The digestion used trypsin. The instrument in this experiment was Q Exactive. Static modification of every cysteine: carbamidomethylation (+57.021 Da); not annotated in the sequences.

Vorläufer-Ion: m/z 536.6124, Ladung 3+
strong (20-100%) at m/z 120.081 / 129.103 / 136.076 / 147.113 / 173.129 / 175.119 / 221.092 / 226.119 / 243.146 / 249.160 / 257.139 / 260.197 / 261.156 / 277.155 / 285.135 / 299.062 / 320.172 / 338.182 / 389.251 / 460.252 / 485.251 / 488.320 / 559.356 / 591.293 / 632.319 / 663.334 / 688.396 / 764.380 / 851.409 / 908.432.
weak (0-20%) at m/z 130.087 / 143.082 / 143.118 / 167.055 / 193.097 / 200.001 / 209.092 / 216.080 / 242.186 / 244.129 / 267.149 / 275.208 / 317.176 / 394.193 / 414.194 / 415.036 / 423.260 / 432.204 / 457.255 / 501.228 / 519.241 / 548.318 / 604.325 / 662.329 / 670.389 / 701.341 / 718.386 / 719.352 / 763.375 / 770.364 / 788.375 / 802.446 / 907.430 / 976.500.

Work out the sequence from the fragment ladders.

The neutral mass of the precursor (m/z 536.6124, 3+) is 1606.815 Da.

y series, read from the C-terminus, beginning at water plus a proton (19.018):
y1 147.113: +128.095 = K
y2 275.208: +128.095 = K
y3 389.251: +114.043 = N
y4 488.320: +99.069 = V
y5 559.356: +71.036 = A
y6 688.396: +129.040 = E
y7 802.446: +114.050 = N
y9 976.500: +174.054 = a mass that would fit S + S
Intact peptide (MH+) less the final y ion: 631.32 = an unread stretch

The b series goes from the N-terminus, and its starting value is a proton (1.007):
b 338.182: +337.175 = an unread stretch
b 485.251: +147.069 = F
b 632.319: +147.068 = F
b 719.352: +87.033 = S

Between the cleavages of b 719.352 and y 802.446, by the precursor mass: 87.03 = S

So far the sequence reads [337.175 Da]FFSSNEAVNKK, with masses in place of the unread parts.

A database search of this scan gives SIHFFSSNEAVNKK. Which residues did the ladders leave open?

337.175 Da is SIH, whose residues add up to 337.175.
Total: 1606.810 Da calculated, 1606.815 Da from the precursor.

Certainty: very high, 99%
Matched peaks:
y1-H2O 129.103
b3 338.182
y5 559.356
imm F 120.081
y1 147.113
y4 488.320
a2 173.129
y3 389.251
b4 485.251
y6 688.396
b3-H2O 320.172
b5 632.319
y2 275.208
y1-NH3 130.087
a5 604.325
b6 719.352
b6-H2O 701.341
y6-H2O 670.389
a4 457.255
y9 976.500
int HFF 432.204
b7-H2O 788.375
y7 802.446